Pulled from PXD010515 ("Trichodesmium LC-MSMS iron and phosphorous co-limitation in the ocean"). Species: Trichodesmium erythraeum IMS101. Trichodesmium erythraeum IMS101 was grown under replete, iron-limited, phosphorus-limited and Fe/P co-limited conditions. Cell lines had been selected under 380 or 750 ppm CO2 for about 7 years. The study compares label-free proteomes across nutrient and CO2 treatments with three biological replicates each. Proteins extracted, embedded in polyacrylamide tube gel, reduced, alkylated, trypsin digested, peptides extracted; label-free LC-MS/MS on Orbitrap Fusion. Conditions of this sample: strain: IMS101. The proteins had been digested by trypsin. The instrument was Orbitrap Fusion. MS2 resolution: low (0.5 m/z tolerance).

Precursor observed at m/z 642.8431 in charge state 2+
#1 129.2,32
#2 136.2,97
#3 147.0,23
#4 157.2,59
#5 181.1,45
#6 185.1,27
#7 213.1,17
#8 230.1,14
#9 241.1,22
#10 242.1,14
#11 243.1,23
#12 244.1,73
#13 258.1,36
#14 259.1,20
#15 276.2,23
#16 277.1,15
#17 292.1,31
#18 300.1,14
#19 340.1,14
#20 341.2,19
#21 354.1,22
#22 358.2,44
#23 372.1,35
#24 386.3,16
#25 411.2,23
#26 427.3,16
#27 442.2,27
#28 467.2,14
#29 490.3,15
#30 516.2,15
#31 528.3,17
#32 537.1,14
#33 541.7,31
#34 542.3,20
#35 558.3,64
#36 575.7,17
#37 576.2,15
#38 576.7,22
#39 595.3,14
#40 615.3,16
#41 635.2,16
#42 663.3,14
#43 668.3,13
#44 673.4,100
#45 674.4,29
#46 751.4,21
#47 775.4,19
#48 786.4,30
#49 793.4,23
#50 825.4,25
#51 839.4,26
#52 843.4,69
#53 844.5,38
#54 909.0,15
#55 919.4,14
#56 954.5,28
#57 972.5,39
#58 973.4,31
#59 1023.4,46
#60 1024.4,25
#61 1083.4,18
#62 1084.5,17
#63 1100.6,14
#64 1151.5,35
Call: ALQEGLN[Deamidated]SINPK, probability 99%
Modified residues: deamidation on N7 | Mass error: -0.4 ppm | Share of listed intensity explained: 43% | Protein: Carboxymuconolactone decarboxylase (Tery_5022, Q10UZ0) | Organism: Trichodesmium erythraeum | Residues the ladder does not order: A1-L2, S8-I9
What each peak is: 673.4 [y6], 244.1 [y2], 843.4 [y8], 558.3 [y5], 157.2 [a2], 1023.4 [b10-H2O], 358.2 [y3], 972.5 [y9], 844.5 [y8 isotope], 786.4 [y7], 674.4 [y6 isotope], 954.5 [y9-H2O], 185.1 [b2], 442.2 [b4], 825.4 [y8-H2O], 1024.4 [b10-H2O isotope], 147.0 [y1], 595.3 [b6-NH3], 1100.6 [y10]